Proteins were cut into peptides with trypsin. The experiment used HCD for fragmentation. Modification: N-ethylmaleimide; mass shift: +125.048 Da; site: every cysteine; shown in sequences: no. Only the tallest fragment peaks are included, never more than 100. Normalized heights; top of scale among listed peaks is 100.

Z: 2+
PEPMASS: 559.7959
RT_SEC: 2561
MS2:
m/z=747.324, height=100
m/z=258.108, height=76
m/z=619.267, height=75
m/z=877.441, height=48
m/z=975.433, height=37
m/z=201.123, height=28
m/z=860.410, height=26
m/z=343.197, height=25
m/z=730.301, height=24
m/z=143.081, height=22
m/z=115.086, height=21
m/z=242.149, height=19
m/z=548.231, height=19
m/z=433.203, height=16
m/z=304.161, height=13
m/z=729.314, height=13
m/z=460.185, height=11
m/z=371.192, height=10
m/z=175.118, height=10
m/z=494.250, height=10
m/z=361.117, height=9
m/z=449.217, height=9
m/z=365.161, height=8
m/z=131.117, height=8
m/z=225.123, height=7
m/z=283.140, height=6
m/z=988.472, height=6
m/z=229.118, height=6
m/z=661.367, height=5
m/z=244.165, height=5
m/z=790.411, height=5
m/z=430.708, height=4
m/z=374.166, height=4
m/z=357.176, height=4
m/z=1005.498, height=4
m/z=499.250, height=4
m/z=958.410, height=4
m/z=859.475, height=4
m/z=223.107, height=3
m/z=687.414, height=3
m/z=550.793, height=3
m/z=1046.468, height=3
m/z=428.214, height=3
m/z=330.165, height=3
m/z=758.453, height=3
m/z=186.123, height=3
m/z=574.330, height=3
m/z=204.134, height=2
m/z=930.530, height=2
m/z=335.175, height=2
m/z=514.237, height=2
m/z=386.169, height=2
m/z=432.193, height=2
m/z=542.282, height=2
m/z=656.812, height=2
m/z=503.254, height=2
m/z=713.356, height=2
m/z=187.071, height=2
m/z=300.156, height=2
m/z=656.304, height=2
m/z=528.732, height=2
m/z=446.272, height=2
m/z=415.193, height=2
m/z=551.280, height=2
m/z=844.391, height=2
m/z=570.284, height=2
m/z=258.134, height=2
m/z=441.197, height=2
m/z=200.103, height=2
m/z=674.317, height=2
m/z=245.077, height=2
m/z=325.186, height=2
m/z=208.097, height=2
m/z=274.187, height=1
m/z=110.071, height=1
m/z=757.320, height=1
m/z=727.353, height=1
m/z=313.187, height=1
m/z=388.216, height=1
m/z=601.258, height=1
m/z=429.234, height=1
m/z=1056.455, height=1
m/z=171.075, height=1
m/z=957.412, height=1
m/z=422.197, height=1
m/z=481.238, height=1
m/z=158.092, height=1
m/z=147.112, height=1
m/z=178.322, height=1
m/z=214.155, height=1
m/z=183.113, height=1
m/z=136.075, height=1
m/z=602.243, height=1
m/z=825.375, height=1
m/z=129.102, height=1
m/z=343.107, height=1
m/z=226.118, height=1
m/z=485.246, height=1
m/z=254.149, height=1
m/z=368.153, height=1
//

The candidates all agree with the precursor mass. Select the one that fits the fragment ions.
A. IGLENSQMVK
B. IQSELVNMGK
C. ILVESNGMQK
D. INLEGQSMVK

The peptide is IQSELVNMGK (B). Tally of matched b and y ions: 3 for A, 10 for B, 3 for C and 3 for D.

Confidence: 99%
Ion assignments: 147.112 (y1+), 204.134 (y2+), 335.175 (y3+), 449.217 (y4+), 661.367 (y6+), 790.411 (y7+), 877.441 (y8+), 1005.498 (y9+), 503.254 (y9++), 242.149 (b2+), 129.102 (y1-H2O+), 186.123 (y2-H2O+), 432.193 (y4-NH3+), 860.410 (y8-NH3+), 430.708 (y8-NH3++), 988.472 (y9-NH3+), 494.250 (y9-H2O++), 225.123 (b2-NH3+), 441.197 (b4-NH3+), 214.155 (a2+), 550.793 (p-H2O++), 551.280 (p-NH3++)